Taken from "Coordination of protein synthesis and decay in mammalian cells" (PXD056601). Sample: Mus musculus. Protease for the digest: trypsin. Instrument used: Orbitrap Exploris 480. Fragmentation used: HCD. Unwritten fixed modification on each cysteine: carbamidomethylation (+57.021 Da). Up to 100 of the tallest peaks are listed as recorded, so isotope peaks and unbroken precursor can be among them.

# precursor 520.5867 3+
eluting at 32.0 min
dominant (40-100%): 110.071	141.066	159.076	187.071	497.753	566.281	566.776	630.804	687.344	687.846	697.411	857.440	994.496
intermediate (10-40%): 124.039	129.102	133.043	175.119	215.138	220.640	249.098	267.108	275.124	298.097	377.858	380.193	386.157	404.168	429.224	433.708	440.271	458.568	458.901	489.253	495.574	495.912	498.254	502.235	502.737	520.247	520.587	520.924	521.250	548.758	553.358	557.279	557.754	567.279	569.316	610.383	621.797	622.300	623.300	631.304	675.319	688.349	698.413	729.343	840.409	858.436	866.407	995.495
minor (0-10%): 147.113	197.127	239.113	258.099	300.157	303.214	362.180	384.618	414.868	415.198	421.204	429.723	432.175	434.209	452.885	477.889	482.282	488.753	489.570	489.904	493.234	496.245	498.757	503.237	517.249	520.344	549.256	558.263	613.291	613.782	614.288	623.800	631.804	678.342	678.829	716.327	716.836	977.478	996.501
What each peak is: y1 +K 147.113 | y2 +R 303.214 | y3 +H 440.271 | y3(2+) 220.640 | y4 +L 553.358 | y5 +G 610.383 | y6 +S 697.411 | y7 +C 857.440 | y7(2+) 429.224 | y8 +H 994.496 | y8(2+) 497.753 | y9(2+) +H 566.281 | y10(2+) +E 630.804 | y11(2+) +I 687.344 | y11(3+) 458.568 | b2 +GE 187.071 | b3 +I 300.157 | b7(2+) 432.175 | y1-18 129.102 | y7-17 840.409 | y8-17 977.478 | y8-18(2+) 488.753 | y9-18(2+) 557.279 | y10-18(2+) 621.797 | y11-18(2+) 678.342 | y11-17(2+) 678.829 | a2 159.076 | parent(3+) 520.587 | internal-EH-28 239.113 | internal-EH-18 249.098 | internal-EH 267.108 | internal-HH 275.124 | internal-HC 298.097 | internal-IEH-18 362.180 | internal-IEH 380.193 | internal-EHH-18 386.157 | internal-EHH 404.168 | internal-IEHH 517.249 | immonium H 110.071 | immonium C(cam) 133.043 | y7(2+) 13C 429.723 | y11(3+) 13C 458.901 | y8(2+) 13C 498.254 | y8(2+) 13C2 498.757 | parent(3+) 13C 520.924 | y10-18(2+) 13C 622.300 | y10(2+) 13C 631.304 | y10(2+) 13C2 631.804 | y11(2+) 13C 687.846 | y11(2+) 13C2 688.349 | y6 13C 698.413 | y7 13C 858.436 | y8 13C 995.495 | y8 13C2 996.501
What it could be: {"GEIEHHCSGLHRK": 0.99}
Mods: only the fixed ones
Formula: C64H102N24O20S
Monoisotopic mass: 1558.7423 Da
Share of listed intensity explained: 70%
Backbone bonds with an ion: 11 of 12
Source protein: Golgi apparatus protein 1 (Glg1, Q61543)
Species: Mus musculus
Neutral mass: 1558.738 Da